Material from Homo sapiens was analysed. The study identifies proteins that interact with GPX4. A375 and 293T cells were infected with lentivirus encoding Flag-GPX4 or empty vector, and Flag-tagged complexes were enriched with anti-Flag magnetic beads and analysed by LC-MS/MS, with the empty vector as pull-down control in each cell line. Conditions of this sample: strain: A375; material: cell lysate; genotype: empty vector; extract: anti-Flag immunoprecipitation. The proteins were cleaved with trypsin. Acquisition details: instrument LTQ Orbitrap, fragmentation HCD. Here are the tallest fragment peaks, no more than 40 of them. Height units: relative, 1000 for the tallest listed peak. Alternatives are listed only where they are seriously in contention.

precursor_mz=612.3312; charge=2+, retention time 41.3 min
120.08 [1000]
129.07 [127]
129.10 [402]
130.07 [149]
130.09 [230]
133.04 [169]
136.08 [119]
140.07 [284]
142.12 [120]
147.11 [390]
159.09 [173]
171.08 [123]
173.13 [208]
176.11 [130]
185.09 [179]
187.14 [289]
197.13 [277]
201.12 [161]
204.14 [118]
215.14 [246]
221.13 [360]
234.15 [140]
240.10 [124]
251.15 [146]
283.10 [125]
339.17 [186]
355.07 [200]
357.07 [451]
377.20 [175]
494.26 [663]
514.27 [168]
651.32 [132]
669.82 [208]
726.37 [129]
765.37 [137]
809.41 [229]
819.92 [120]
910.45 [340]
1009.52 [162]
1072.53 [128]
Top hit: ITVTSEVP[Oxidation]FSK
Probability: 0.75
Other possibilities: something else (confidence 0.25)
Fragment ions:
120.08: immonium F
129.10: y1-18
130.09: y1-17
147.11: y1
173.13: int(TV-28)
187.14: a2
197.13: b2-18
201.12: int(TV)
215.14: b2
234.15: y2
494.26: y4
809.41: y7
910.45: y8
1009.52: y9